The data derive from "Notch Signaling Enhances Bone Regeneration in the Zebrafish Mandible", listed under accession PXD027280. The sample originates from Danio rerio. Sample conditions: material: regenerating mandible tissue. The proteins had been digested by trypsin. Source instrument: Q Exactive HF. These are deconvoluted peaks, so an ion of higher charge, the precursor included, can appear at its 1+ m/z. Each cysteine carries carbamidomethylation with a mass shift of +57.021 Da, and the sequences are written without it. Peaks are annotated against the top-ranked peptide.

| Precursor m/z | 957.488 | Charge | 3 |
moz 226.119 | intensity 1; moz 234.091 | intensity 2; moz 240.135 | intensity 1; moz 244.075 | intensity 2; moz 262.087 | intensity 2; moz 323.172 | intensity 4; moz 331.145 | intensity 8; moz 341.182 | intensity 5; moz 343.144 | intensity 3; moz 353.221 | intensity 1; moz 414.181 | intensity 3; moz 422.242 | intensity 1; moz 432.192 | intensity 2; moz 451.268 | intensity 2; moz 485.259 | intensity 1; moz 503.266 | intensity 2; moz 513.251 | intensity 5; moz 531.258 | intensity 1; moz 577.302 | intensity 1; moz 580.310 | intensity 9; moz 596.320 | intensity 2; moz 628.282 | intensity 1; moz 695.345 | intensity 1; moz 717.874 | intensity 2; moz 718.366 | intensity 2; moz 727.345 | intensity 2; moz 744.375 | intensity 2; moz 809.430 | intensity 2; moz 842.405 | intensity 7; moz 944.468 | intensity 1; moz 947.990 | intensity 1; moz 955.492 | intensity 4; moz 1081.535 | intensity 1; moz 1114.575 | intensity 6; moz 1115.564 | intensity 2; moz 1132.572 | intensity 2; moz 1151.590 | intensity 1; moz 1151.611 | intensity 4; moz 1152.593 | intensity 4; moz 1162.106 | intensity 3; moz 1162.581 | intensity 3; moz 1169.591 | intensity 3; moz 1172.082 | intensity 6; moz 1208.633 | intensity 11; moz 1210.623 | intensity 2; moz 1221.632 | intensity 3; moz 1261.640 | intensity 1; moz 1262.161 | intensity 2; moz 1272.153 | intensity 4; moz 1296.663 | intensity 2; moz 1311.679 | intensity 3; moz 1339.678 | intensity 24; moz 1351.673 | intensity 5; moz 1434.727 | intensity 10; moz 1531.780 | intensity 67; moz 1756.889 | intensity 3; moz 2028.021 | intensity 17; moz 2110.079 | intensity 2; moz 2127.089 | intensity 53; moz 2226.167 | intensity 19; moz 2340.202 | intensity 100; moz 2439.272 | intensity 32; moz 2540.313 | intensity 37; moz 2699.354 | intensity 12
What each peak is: y3 +IYR at 451.27 | y4 +E at 580.31 | y5 +D at 695.35 | y6 +F at 842.41 | y7 +I at 955.49 | y9 +PV at 1151.61 | y10 +G at 1208.63 | y12 +PE at 1434.73 | y12 2+ at 717.87 | y13 +P at 1531.78 | y15 +PQ at 1756.89 | y17 +DR at 2028.02 | y18 +V at 2127.09 | y19 +V at 2226.17 | y20 +N at 2340.20 | y21 +V at 2439.27 | y22 +T at 2540.31 | b3 +GIC at 331.15 | b4 +T at 432.19 | b5 +V at 531.26 | b7 +NV at 744.38 | b10 +VDR at 1114.58 | b12 +PQ at 1339.68 | y16-H2O 2+ at 947.99 | y18-NH3 at 2110.08 | y22-NH3 2+ at 1262.16 | b4-H2O at 414.18 | b5-H2O at 513.25 | b6-NH3 at 628.28 | b7-NH3 at 727.35 | a5 at 503.27 | a12 at 1311.68 | int. PQ at 226.12 | int. CT-CO at 234.09 | int. CT-H2O at 244.08 | int. CT at 262.09 | int. PQP at 323.17 | int. PPEGPV at 577.30
Peptide matches:
* GICTVNVVDRPQPPEGPVIFDEIYR: 99%
Calculated mass: 2869.4433 Da | Intensity explained: 86% | Bonds covered: 16 of 24 | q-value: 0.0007 | Organism: Danio rerio | Residues the ladder does not order: G1-C3, D9-R10, P11-Q12, P14-E15, P17-V18, I23-R25